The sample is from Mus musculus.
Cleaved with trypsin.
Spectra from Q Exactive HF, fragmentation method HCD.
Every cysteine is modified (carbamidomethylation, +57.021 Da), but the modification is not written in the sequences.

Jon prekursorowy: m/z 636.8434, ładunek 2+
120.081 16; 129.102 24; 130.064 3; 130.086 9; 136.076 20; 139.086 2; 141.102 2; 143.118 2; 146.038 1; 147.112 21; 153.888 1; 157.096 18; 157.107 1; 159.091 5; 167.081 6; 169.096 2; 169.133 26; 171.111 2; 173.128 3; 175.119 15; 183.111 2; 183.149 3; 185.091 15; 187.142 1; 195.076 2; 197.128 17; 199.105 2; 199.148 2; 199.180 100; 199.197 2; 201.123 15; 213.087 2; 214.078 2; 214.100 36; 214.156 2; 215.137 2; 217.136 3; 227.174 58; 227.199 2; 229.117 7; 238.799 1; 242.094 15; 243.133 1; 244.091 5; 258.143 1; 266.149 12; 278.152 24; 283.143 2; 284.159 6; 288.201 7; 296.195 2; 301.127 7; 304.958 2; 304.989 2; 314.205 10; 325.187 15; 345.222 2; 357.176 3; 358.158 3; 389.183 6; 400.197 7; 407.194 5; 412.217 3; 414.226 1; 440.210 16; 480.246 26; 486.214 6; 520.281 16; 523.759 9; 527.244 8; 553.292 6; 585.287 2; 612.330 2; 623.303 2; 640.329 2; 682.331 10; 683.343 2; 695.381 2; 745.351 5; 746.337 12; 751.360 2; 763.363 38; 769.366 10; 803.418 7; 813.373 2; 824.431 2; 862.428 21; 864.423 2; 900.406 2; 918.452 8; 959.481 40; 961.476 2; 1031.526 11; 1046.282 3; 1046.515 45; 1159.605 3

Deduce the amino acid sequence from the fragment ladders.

The precursor at m/z 636.8434, charge 2+, has a neutral mass of 1271.672 Da.

Beginning at water plus a proton (19.018), read the y ions from the C-terminus:
y1 147.112: +128.094 = K
y2 278.152: +131.040 = M
y3 407.194: +129.042 = E
y4 520.281: +113.087 = L/I
y6 763.363: +243.082 = a gap that fits D + Q, or E + N, or G + W (order open)
y7 862.428: +99.065 = V
y8 959.481: +97.053 = P
y9 1046.515: +87.034 = S
y10 1159.605: +113.090 = L/I
Remaining mass between the last y ion and MH+: 113.07 = L/I

Series: b; read from: N-terminus; start: a proton (1.007):
b2 227.174: +226.167 = perhaps L/I + L/I
b3 314.205: +87.031 = S

So far the sequence reads LLSPV<243.082>LEMK, with masses in place of the unread parts. Each L may be isoleucine.

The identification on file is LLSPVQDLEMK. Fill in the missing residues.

243.082: QD, 243.086 by calculation
Total: 1271.680 Da calculated, 1271.672 Da from the precursor.

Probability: 0.99
Peak identities:
a2 199.180
b2 227.174
y9 1046.515
y8 959.481
y6 763.363
PV-CO internal 169.133
y8(2+) 480.246
y1-H2O 129.102
y2 278.152
y1 147.112
y7 862.428
SP-CO internal 157.096
PV internal 197.128
y4 520.281
PVQD internal 440.210
LS internal 201.123
PVQ internal 325.187
SP internal 185.091
SPV-H2O internal 266.149
y6-NH3 746.337
b3 314.205
y1-NH3 130.086
y9(2+) 523.759
DL internal 229.117
PVQDL internal 553.292
SP-H2O internal 167.081
SPV internal 284.159
y3-H2O 389.183
QDLE internal 486.214
y6-H2O 745.351
y3 407.194
QD internal 244.091
SPVQ internal 412.217
y10 1159.605
QDL internal 357.176
LS-CO internal 173.128
DLE internal 358.158
b3-H2O 296.195
LE-CO internal 215.137
LS-H2O internal 183.111
LE internal 243.133